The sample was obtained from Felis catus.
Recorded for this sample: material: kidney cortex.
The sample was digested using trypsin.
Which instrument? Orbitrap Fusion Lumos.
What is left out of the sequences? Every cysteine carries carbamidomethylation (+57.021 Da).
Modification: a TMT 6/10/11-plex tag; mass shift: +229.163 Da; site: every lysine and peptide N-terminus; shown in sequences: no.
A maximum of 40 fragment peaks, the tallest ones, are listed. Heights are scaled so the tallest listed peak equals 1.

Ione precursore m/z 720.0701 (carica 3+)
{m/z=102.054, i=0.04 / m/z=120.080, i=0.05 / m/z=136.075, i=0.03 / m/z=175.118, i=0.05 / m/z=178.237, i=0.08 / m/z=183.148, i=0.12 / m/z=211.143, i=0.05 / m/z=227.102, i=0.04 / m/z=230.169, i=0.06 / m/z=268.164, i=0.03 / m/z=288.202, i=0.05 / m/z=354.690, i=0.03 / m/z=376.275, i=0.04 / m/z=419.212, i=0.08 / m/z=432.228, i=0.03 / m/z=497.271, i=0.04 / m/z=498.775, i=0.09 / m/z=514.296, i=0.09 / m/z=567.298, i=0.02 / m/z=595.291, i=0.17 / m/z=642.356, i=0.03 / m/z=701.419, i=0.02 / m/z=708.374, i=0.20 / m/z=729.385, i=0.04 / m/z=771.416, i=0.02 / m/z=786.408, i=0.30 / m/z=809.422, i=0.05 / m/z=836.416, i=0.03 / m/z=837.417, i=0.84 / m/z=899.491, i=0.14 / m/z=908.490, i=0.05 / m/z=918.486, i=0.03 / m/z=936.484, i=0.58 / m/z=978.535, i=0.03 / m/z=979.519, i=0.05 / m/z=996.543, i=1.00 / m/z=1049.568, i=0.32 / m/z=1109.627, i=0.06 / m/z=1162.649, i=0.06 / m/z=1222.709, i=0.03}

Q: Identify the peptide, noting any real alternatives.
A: DSYIEVLLPLGSQPELR
Certainty: almost certain, 99%

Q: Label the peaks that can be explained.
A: 996.543 -> y9, 837.417 -> b5, 936.484 -> b6, 1049.568 -> b7, 786.408 -> y7, 708.374 -> b4, 595.291 -> b3, 899.491 -> y8, 183.148 -> LP-CO internal, 498.775 -> y9^2, 514.296 -> y4, 1162.649 -> b8, 1109.627 -> y10, 230.169 -> cleaved tag, 288.202 -> y2, 211.143 -> LP internal, 175.118 -> y1, 979.519 -> y9-NH3, 908.490 -> a6, 809.422 -> a5, 497.271 -> y4-NH3, 102.054 -> E immonium, 227.102 -> PE internal, 729.385 -> y6, 642.356 -> y5, 268.164 -> PLG internal, 136.075 -> Y immonium, 432.228 -> b2, 978.535 -> y9-H2O, 1222.709 -> y11, 567.298 -> a3